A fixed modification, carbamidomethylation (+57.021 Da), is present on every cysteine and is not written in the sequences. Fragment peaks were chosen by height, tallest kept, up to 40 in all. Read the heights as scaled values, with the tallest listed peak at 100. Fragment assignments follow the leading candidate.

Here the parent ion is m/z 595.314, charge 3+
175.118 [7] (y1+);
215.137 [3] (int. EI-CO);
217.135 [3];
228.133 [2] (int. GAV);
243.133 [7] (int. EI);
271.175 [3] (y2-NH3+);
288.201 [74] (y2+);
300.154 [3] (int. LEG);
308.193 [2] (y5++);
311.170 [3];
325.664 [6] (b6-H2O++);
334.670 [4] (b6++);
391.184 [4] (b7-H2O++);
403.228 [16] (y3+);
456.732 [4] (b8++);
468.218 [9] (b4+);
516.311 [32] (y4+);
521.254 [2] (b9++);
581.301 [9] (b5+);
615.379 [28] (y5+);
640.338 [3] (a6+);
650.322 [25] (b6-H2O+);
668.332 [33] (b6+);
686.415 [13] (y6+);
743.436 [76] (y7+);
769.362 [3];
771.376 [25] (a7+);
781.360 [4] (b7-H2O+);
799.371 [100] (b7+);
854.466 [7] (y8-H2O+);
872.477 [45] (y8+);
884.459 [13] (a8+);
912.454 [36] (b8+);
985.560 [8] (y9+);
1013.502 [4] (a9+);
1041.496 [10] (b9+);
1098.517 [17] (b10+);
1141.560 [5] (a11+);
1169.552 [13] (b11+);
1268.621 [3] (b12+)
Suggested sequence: [Glu->pyro-Glu]-ERAEISMLEGAVLDIR
Estimated confidence: 35%
Other possibilities: none close
Observed mass: 1782.920 Da

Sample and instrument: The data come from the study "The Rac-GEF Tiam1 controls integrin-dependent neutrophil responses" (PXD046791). The sample derives from Mus musculus. Recorded for this sample: material: neutrophils; treatment: fMLP; bait GST-Rac1-G15A; extract: GST-Rac1-G15A pull-down, high-pH reversed-phase fractions. Proteins were proteolysed with trypsin. Instrument used: Orbitrap Fusion Lumos. Fragmentation used: HCD.